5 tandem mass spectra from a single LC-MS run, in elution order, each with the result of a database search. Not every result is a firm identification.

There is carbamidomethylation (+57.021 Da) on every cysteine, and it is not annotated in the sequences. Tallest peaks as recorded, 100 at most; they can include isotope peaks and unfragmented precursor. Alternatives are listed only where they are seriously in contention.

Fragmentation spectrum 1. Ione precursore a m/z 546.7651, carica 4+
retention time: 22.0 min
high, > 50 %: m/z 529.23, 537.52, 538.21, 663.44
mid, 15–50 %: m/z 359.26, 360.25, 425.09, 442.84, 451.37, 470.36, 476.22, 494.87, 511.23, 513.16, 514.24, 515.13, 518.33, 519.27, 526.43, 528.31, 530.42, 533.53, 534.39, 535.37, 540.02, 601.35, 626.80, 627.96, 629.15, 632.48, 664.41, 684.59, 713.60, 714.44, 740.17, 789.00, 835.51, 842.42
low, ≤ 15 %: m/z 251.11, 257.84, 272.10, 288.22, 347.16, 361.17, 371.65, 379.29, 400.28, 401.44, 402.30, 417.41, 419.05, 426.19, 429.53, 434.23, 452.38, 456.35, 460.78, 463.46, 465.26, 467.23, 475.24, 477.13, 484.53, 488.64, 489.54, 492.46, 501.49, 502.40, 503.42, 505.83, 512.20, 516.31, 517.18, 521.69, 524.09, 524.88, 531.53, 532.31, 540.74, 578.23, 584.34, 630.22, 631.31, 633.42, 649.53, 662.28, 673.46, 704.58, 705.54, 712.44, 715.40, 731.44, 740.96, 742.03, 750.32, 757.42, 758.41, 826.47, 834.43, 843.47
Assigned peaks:
mz,ion
288.22,y(2) +LR
514.24,y(4) +PE
629.15,y(5) +D
757.42,y(6) +Q
371.65,b(6)^2
578.23,b(10)^2
627.96,b(11)^2 +V
663.44,b(12)^2 +A
476.22,b(13)^3 +T
519.27,b(14)^3 +Q
835.51,b(15)^2 +D
505.83,y(9)-H2O^2
272.10,b(2)-NH3
515.13,y(4)+i
630.22,y(5)+i
758.41,y(6)+i
First choice: KCHTNTCPVGVATQDPELR picked at isotope +1
P(correct): 0.99
Monoisotopic mass: 2182.0259 Da
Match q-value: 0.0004
Measured neutral mass: 2183.031 Da (M+1 peak)

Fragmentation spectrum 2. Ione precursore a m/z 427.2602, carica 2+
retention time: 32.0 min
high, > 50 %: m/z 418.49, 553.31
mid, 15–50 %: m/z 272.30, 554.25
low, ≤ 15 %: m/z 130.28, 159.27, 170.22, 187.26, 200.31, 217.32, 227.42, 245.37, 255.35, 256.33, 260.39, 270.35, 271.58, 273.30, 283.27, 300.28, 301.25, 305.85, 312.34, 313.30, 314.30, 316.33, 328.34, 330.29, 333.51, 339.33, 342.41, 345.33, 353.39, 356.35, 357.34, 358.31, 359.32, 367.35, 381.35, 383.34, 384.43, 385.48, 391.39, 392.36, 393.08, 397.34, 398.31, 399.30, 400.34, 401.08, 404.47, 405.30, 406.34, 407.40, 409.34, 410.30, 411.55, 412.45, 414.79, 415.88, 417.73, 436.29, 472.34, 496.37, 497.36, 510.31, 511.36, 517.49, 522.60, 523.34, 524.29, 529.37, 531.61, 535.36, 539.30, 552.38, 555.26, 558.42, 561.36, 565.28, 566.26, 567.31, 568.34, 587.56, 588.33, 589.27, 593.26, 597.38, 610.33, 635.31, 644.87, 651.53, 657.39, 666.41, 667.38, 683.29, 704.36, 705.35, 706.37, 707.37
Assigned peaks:
mz,ion
397.34,y(3) +HLK
553.31,y(5) +GV
666.41,y(6) +L
300.28,b(2) +WL
706.37,b(6)
272.30,a(2)
554.25,y(5)+i
667.38,y(6)+i
707.37,b(6)+i
First choice: WLGVHLK picked at isotope +1
P(correct): 0.99
Monoisotopic mass: 851.5018 Da
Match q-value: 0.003
Measured neutral mass: 852.506 Da (M+1 peak)

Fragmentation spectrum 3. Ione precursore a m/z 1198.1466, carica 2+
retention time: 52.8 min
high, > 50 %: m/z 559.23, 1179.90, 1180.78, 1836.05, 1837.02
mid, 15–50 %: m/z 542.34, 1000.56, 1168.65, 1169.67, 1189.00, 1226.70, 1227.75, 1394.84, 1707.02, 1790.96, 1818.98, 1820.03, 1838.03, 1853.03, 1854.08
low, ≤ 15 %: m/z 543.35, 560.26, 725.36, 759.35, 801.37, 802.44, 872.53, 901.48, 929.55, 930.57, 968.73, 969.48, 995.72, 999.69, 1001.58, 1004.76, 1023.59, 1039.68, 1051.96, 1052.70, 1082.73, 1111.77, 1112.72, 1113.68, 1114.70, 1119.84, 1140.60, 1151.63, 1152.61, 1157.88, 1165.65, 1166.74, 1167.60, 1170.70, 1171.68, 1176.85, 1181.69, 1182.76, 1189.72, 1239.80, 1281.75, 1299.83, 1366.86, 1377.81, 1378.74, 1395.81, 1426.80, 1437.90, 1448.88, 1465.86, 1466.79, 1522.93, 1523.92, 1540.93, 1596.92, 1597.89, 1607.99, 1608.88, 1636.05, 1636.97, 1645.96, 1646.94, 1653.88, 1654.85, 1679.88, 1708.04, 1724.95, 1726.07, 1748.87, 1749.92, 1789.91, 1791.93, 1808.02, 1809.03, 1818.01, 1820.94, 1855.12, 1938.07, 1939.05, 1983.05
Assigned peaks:
mz,ion
559.23,y(5)
759.35,y(7) +AE
872.53,y(8) +L
929.55,y(9) +G
1000.56,y(10) +A
1113.68,y(11) +L
1226.70,y(12) +L
1426.80,y(14) +AE
1596.92,y(16) +GL
1653.88,y(17) +G
1724.95,y(18) +A
1853.03,y(20) +GA
1119.84,y(23)^2 +KQE
542.34,b(4)
1039.68,b(11)
1168.65,b(12) +E
1281.75,b(13) +L
1394.84,b(14) +L
1465.86,b(15) +A
1636.05,b(17) +GL
1707.02,b(18) +A
1836.05,b(19) +E
1151.63,b(12)-NH3
1377.81,b(14)-NH3
1448.88,b(15)-NH3
1818.01,b(19)-H2O
1818.98,b(19)-NH3
1140.60,a(12)
1366.86,a(14)
1437.90,a(15)
1607.99,a(17)
1808.02,a(19)
1189.00,parent-H2O^2
543.35,b(4)+i
560.26,y(5)+i
930.57,y(9)+i
1001.58,y(10)+i
1114.70,y(11)+i
1152.61,b(12)-NH3+i
1169.67,b(12)+i
1227.75,y(12)+i
1378.74,b(14)-NH3+i
1395.81,b(14)+i
1466.79,b(15)+i
1597.89,y(16)+i
1636.97,b(17)+i
1654.85,y(17)+i
1708.04,b(18)+i
1726.07,y(18)+i
1820.03,b(19)-NH3+i
1837.02,b(19)+i
1854.08,y(20)+i
First choice: RKQEGAAGGLAELLAGLAEPAESR picked at isotope +1
P(correct): 0.99
Monoisotopic mass: 2393.2663 Da
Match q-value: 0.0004
Measured neutral mass: 2394.279 Da (M+1 peak)

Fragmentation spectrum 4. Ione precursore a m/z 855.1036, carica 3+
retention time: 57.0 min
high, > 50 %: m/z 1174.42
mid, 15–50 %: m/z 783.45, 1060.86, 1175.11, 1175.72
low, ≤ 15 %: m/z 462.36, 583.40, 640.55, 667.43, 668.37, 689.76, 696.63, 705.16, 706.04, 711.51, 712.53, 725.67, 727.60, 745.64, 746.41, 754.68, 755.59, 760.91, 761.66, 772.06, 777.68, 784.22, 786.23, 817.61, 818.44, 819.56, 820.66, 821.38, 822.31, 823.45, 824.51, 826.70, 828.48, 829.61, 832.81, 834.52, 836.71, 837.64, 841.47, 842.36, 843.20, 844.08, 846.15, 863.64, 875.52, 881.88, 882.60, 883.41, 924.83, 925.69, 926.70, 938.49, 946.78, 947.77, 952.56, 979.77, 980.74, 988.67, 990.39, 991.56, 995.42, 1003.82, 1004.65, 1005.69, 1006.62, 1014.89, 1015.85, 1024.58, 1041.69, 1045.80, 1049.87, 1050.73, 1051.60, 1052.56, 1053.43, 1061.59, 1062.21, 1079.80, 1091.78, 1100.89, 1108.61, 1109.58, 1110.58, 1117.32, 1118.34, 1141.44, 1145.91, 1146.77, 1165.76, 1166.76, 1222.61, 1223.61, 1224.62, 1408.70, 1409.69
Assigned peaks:
mz,ion
760.91,y(13)^2
817.61,y(14)^2 +L
1003.82,y(17)^2 +NEE
1060.86,y(18)^2 +N
1145.91,y(20)^2 +GL
1174.42,y(21)^2 +G
783.45,y(21)^3
First choice: TLGGLNNEELAAVFKEWNDAELK picked at isotope +2
P(correct): 0.98
Monoisotopic mass: 2560.2809 Da
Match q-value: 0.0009
Measured neutral mass: 2562.289 Da (M+2 peak)

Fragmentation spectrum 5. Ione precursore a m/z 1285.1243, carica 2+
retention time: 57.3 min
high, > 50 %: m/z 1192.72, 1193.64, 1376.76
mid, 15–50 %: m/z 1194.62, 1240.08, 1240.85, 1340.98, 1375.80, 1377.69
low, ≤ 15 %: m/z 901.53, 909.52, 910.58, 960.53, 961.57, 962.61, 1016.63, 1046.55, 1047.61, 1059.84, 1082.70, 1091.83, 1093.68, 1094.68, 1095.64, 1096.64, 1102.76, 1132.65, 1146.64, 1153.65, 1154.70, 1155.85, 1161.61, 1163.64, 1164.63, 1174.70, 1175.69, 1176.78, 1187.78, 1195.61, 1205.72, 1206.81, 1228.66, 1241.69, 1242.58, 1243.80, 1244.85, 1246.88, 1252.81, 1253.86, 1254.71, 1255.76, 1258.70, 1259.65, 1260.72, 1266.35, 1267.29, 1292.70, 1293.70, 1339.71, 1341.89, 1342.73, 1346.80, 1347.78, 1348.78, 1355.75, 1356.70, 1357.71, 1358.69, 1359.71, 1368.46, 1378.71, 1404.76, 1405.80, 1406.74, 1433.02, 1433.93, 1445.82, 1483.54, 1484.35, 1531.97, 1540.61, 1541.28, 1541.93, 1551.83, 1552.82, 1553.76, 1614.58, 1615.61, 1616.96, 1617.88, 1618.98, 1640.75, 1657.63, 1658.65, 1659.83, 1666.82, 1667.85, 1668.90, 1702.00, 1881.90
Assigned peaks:
mz,ion
909.52,y(8)
1095.64,y(10) +GE
1192.72,y(11) +P
1404.76,y(13) +LV
1551.83,y(14) +F
1666.82,y(15) +D
901.53,b(9)
1163.64,b(11) +DF
1375.80,b(13) +LV
1146.64,b(11)-NH3
1258.70,b(12)-H2O
1357.71,b(13)-H2O
1358.69,b(13)-NH3
1096.64,y(10)+i
1164.63,b(11)+i
1359.71,b(13)-NH3+i
First choice: TSQAVAEDVDFLVPGEGQLDFAMK picked at isotope +2
P(correct): 0.80
Also possible: something else, 0.20
Measured neutral mass: 2568.234 Da (M+2 peak)

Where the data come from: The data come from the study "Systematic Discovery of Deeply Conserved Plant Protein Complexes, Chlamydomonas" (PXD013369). This sample is of Chlamydomonas reinhardtii origin. Enzyme used for proteolysis: trypsin. Fragmented using CID. MS2 resolution: low (0.5 m/z tolerance).